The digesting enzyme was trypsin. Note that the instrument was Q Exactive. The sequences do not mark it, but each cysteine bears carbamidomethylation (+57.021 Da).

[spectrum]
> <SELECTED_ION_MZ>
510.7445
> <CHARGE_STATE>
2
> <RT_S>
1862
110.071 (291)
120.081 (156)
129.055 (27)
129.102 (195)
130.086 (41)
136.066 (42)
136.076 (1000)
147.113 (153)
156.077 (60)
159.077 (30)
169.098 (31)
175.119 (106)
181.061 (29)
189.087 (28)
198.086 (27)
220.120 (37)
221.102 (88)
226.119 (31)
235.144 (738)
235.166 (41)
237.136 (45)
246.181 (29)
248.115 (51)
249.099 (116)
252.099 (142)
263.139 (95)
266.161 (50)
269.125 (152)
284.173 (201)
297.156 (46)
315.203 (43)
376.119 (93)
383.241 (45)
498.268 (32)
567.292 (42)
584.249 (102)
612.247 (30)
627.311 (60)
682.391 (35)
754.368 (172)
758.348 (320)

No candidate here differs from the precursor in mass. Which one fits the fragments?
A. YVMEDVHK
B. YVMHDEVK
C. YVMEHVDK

YVMEDVHK (A).

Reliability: 99%
Peak labels:
y1: 147.113
y2: 284.173
y3: 383.241
y4: 498.268
y5: 627.311
y6: 758.348
b2: 263.139
y1-H2O: 129.102
y1-NH3: 130.086
y2-H2O: 266.161
a2: 235.144
int(VH): 237.136
int(MED): 376.119
imm. H: 110.071
imm. Y: 136.076